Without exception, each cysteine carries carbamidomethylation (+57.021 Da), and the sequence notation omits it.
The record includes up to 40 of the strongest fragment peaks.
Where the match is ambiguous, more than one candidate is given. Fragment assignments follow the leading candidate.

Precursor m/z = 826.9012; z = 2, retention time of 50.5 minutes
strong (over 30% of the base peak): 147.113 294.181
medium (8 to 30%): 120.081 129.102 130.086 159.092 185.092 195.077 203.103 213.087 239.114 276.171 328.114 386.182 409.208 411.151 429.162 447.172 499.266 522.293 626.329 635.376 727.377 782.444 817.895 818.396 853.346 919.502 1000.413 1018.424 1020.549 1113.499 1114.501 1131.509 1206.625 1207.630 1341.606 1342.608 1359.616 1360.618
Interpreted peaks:
* 120.081 = imm(F)
* 129.102 = y1-H2O
* 130.086 = y1-NH3
* 147.113 = y1
* 159.092 = imm(W)
* 203.103 = a2
* 213.087 = b2-H2O
* 239.114 = internal TH
* 276.171 = y2-H2O
* 294.181 = y2
* 328.114 = b3-H2O
* 386.182 = internal THF
* 409.208 = y3
* 429.162 = b4-H2O
* 447.172 = b4
* 499.266 = internal THFL
* 522.293 = y4
* 635.376 = y5
* 782.444 = y6
* 817.895 = precursor-H2O++
* 818.396 = precursor-H2O++ isotope
* 853.346 = b7-H2O
* 919.502 = y7
* 1000.413 = b8-H2O
* 1018.424 = b8
* 1020.549 = y8
* 1113.499 = b9-H2O
* 1114.501 = b9-H2O isotope
* 1131.509 = b9
* 1206.625 = y9
* 1207.630 = y9 isotope
* 1341.606 = b11-H2O
* 1342.608 = b11-H2O isotope
* 1359.616 = b11
* 1360.618 = b11 isotope
Rank 1: ETDTWTHFLLDFK
Posterior probability: 99%
Modified residues: none | Elemental formula: C78H109N17O23 | Calculated mass: 1651.7882 Da | Precursor mass error: -0.2 ppm | Backbone bonds with an ion: 9 of 12 | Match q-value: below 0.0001 | Observed mass: 1651.788 Da | Residues whose order the peaks leave open: E1-T4

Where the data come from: The sample comes from Prevotella intermedia ATCC 25611 = DSM 20706. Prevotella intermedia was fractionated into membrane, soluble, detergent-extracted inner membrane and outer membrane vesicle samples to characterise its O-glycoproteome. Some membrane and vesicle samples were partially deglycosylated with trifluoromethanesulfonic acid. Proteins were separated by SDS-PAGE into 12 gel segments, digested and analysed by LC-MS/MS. The sample: strain: ATCC 25611. Peptides were generated by digestion with trypsin. Instrument for these spectra: Orbitrap Fusion Lumos.